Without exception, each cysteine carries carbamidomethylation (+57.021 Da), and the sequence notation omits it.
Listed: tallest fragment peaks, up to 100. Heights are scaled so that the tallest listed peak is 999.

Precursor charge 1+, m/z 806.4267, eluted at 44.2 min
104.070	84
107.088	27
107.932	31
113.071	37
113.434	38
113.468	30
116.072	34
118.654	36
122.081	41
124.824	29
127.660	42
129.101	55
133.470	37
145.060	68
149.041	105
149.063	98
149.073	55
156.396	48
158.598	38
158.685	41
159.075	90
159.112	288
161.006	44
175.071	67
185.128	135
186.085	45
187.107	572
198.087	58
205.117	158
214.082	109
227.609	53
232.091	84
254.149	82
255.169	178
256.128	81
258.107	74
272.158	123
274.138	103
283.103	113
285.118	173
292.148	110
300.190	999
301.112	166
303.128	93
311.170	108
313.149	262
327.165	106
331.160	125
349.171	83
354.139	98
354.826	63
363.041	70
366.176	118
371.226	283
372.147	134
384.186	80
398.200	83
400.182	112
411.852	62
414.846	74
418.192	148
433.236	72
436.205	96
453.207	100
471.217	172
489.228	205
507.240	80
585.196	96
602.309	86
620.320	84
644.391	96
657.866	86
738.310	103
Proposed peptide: SVIASGSSV - 99%
Intensity explained: 52% | Precursor neutral mass: 805.419 Da | Order taken from the database: S1-V2, S8-V9
Ions assigned: 300.190: b3, 187.107: b2, 159.112: a2, 371.226: b4, 489.228: y6-H2O, 205.117: y2, 418.192: y5-H2O, 185.128: int. IA, 331.160: y4-H2O, 272.158: int. IAS, 292.148: y3, 214.082: int. SGS-H2O, 274.138: y3-H2O, 436.205: y5, 303.128: int. ASGS, 159.075: int. AS, 602.309: b7, 620.320: y7, 232.091: int. SGS, 349.171: y4, 254.149: int. IAS-H2O, 507.240: y6, 145.060: int. SG, 175.071: int. SS

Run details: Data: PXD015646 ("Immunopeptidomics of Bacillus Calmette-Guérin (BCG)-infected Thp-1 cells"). Sample conditions: organism: Homo sapiens infected with Mycobacterium bovis BCG; strain: THP-1; material: macrophage-like cells (PMA-differentiated); treatment: infection with BCG-GFP; extract: HLA class I-bound peptides (W6/32 immunoprecipitation); fraction: pooled odd HPLC fractions. Enzyme field: none; sample not digested. MS instrument: Orbitrap Fusion Lumos.